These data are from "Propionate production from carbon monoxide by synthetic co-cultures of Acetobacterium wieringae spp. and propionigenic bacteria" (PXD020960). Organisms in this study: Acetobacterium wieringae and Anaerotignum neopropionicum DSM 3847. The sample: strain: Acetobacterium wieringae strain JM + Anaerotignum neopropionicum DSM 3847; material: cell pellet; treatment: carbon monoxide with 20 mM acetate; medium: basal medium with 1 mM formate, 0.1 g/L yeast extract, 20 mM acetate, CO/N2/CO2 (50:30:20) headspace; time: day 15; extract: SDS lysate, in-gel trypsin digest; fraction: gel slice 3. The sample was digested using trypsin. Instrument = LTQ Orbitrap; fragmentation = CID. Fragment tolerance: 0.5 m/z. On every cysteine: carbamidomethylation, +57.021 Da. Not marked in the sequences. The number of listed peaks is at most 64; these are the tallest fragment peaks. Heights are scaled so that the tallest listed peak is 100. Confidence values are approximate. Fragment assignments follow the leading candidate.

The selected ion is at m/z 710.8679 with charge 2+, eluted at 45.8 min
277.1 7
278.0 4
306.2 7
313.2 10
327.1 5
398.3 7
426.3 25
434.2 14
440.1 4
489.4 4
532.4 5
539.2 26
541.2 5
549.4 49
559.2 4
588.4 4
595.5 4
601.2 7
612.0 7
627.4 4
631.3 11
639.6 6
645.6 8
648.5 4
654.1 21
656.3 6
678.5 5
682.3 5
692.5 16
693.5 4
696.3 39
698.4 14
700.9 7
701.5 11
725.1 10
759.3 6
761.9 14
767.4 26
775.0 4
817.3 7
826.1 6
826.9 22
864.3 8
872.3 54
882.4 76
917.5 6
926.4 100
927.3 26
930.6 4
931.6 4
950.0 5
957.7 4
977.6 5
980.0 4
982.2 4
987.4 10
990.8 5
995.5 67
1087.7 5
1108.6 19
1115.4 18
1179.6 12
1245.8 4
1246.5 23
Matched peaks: {"y2": 306.2, "y3": 434.2, "y4": 549.4, "y5": 696.3, "y6": 767.4, "y7": 882.4, "y8": 995.5, "y9": 1108.6, "y10": 1179.6, "b4": 313.2, "b5": 426.3, "b6": 539.2, "b7": 654.1, "b9": 872.3, "b10": 987.4, "b11": 1115.4, "b12": 1246.5, "y7-H2O": 864.3, "a5": 398.3}
Rank 1: AAVAIIDAFDQMR, secure
Chemical formula: C62H101N17O19S
Theoretical neutral mass: 1419.7180 Da
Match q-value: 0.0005
Precursor neutral mass: 1419.721 Da
Order taken from the database: A1-V3